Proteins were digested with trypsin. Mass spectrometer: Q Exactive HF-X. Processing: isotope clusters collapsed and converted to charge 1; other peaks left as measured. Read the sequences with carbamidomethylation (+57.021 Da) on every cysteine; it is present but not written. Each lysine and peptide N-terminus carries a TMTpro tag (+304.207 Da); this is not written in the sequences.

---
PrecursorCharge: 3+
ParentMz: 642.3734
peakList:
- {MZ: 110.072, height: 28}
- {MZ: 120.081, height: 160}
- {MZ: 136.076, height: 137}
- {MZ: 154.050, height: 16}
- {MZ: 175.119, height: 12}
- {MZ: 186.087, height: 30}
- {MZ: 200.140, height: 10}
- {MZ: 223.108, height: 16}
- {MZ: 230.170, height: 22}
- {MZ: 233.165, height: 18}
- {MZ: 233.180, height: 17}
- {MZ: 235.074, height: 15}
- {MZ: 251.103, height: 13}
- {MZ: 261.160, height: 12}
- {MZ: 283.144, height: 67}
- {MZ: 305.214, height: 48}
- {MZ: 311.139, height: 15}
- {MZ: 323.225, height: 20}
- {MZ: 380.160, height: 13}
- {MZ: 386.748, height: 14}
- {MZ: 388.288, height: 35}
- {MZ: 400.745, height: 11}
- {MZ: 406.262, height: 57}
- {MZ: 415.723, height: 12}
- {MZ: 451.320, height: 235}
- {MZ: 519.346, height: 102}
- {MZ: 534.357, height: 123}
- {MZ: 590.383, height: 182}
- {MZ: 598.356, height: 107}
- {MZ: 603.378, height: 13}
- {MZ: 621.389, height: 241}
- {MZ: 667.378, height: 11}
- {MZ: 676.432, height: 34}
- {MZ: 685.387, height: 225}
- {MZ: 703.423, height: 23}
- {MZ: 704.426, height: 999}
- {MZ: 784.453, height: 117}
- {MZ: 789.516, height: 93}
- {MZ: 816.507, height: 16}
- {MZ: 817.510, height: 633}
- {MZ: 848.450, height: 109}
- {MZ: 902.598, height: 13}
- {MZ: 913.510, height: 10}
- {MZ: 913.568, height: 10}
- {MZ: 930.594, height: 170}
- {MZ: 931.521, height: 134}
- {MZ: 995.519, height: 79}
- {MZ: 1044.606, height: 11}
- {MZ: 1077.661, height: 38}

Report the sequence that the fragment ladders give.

The 3+ precursor at m/z 642.3734 corresponds to a neutral mass of 1924.098 Da.

y ions in order from the C-terminus, measured from water plus a proton (19.018):
y1 451.320: +432.302 = K(+304.21)
y2 598.356: +147.036 = M(+15.99)
y3 685.387: +87.031 = S
y4 848.450: +163.063 = Y
y5 995.519: +147.069 = F
Whole peptide (MH+) minus the last y ion: 929.59 = a gap, left open

Beginning at a proton (1.007), read the b ions from the N-terminus:
b1 406.262: +405.255 = T with the terminal +304.21
b2 519.346: +113.084 = L/I
b3 590.383: +71.037 = A
b4 704.426: +114.043 = N
b5 817.510: +113.084 = L/I
b6 930.594: +113.084 = L/I
b7 1077.661: +147.067 = F

The peptide TLANIIFYSM[Oxidation]K is the match, with a theoretical mass of 1924.099 Da. The masses do not tell L from I, so that choice is not read from the ladders.

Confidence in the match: 99%
Matched peaks: y1 451.32, y2 598.36, y3 685.39, y4 848.45, y5 995.52, b1 406.26, b2 519.35, b3 590.38, b4 704.43, b5 817.51, b6 930.59, b7 1077.66, y2-CH4SO 534.36, y3-CH4SO 621.39, y3-H2O 667.38, y4-CH4SO 784.45, y4-H2O^2+ 415.72, y5-CH4SO 931.52, y6-CH4SO 1044.61, b6-NH3 913.57, a4 676.43, a5 789.52, a6 902.60, internal AN 186.09, internal YS-CO 223.11, internal IF-CO 233.17, internal SM[Oxidation] 235.07, internal YS 251.10, internal IF 261.16, internal FY-CO 283.14, internal FY 311.14, F immonium 120.08, Y immonium 136.08, intact tag 305.21